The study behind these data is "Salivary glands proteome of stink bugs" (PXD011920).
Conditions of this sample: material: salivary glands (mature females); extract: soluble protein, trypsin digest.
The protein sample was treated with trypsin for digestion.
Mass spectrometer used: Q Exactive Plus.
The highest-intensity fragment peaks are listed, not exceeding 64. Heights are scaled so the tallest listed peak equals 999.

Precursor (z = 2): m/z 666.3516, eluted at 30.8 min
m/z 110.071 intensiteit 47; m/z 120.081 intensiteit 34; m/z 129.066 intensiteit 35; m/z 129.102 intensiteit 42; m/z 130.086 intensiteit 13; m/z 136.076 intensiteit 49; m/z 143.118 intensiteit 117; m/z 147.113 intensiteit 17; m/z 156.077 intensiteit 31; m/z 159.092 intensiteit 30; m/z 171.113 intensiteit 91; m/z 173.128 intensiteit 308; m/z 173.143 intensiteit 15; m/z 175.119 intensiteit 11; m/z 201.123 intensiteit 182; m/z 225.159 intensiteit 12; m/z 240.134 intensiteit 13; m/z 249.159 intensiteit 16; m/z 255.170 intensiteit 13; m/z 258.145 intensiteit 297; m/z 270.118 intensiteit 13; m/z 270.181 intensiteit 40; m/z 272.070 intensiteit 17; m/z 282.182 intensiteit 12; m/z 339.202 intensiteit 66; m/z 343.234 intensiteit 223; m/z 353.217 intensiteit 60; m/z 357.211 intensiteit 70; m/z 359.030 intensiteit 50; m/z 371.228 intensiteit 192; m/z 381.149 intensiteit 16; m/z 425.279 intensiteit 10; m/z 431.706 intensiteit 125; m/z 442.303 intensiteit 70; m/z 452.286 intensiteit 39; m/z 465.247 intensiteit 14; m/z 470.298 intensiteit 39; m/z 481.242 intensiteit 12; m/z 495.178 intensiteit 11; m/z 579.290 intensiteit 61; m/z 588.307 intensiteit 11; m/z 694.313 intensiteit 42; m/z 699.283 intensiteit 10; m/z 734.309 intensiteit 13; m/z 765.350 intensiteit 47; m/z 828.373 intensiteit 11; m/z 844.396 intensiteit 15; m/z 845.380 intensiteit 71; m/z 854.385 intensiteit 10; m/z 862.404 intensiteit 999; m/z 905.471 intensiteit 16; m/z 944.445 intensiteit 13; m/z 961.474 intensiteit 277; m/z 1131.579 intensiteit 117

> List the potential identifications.
* SIGIVPADNNGFK [almost certain, 99%]

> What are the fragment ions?
120.081 (immonium F), 129.102 (y1-H2O+), 130.086 (y1-NH3+), 143.118 (internal-IG-CO), 147.113 (y1+), 171.113 (internal-IG), 173.128 (a2+), 201.123 (b2+), 240.134 (b3-H2O+), 258.145 (b3+), 270.181 (internal-GIV), 343.234 (a4+), 353.217 (b4-H2O+), 371.228 (b4+), 431.706 (y8++), 442.303 (a5+), 452.286 (b5-H2O+), 465.247 (y4+), 470.298 (b5+), 481.242 (y9++), 579.290 (y5+), 694.313 (y6+), 765.350 (y7+), 844.396 (y8-H2O+), 845.380 (y8-NH3+), 862.404 (y8+), 944.445 (y9-NH3+), 961.474 (y9+), 1131.579 (y11+)